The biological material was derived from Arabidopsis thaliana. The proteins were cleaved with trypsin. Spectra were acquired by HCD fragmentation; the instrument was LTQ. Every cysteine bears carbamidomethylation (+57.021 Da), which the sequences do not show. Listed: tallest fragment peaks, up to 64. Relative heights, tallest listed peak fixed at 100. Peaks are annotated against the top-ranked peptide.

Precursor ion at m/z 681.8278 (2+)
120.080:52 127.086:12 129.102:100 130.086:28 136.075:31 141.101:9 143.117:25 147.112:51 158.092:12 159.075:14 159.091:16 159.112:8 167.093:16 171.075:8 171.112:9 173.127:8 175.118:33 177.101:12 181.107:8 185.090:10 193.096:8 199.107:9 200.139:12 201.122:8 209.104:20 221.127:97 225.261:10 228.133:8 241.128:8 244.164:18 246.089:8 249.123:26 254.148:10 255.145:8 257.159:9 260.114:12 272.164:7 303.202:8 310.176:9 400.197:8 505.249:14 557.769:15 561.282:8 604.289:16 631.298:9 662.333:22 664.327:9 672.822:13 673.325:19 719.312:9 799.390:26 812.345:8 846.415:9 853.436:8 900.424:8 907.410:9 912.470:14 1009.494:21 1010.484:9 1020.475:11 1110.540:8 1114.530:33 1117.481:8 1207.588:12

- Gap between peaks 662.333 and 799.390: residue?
  A residue mass of 137.059, that of histidine (H), matches the observed gap of 137.057.

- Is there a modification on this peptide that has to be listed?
  Negative.

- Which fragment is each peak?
  129.102 -> y1-H2O; 221.127 -> a2; 120.080 -> imm(F); 147.112 -> y1; 1114.530 -> y10; 130.086 -> y1-NH3; 249.123 -> b2; 799.390 -> y7; 662.333 -> y6; 1009.494 -> y9-H2O; 673.325 -> parent-NH3(2+); 557.769 -> y10(2+); 912.470 -> y8; 505.249 -> y9-H2O(2+); 672.822 -> parent-H2O(2+); 1010.484 -> y9-NH3; 631.298 -> y11(2+); 303.202 -> y3; 400.197 -> y7(2+); 561.282 -> y5; 1117.481 -> b10

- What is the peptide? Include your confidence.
  TFSDLHTEEGVK
ID confidence: very strong, 99%

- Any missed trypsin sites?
  There are none.

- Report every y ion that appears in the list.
  y1, y3, y5, y6, y7, y8, y10 and y11.

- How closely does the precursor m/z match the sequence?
  The error is -3.9 ppm relative to the theoretical m/z of 681.8304.